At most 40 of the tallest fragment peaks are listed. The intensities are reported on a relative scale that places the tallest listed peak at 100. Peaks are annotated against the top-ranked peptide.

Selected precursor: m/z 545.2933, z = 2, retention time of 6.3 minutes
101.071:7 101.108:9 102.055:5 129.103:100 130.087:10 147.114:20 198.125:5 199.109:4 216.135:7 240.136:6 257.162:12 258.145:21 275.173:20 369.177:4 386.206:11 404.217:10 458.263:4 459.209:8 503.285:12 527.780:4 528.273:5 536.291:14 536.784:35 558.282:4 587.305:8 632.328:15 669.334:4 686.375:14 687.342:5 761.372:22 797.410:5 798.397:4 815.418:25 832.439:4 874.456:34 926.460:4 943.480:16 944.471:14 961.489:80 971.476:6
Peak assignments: 147.11 y1 +K, 275.17 y2 +Q, 404.22 y3 +E, 503.29 y4 +V, 632.33 y5 +E, 761.37 y6 +E, 874.46 y7 +L, 961.49 y8 +S, 216.14 b2 +KS, 458.26 b4 +LE, 587.31 b5 +E, 686.38 b6 +V, 815.42 b7 +E, 943.48 b8 +Q, 129.10 y1-H2O, 130.09 y1-NH3, 257.16 y2-H2O, 258.15 y2-NH3, 386.21 y3-H2O, 944.47 y8-NH3, 198.13 b2-H2O, 199.11 b2-NH3, 797.41 b7-H2O, 798.40 b7-NH3, 926.46 b8-NH3, 101.11 a1, 536.29 parent-H2O 2+, 536.78 parent-NH3 2+, 459.21 internal SLEE, 101.07 immonium Q, 102.06 immonium E
Call: KSLEEVEQK [99%]
Monoisotopic mass: 1088.5714 Da
Cleavages seen: 8 of 8
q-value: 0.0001
Protein: DNA-directed RNA polymerase subunit alpha (rpoA, A0A8S0W1Z5)
Location: 294-302
Taxon: Acididesulfobacillus acetoxydans
Observed mass: 1088.572 Da
Residues whose order the peaks leave open: none

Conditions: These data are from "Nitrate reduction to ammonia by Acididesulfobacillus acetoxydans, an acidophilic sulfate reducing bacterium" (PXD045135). The sample was obtained from Acididesulfobacillus acetoxydans. Recorded for this sample: strain: DSM 29876; material: cells; medium: anoxic basal medium with glycerol and yeast extract; time: mid-exponential phase; treatment: nitrate as electron acceptor (20 mM nitrate). Protease used: trypsin. Setup: Orbitrap Exploris 480, HCD.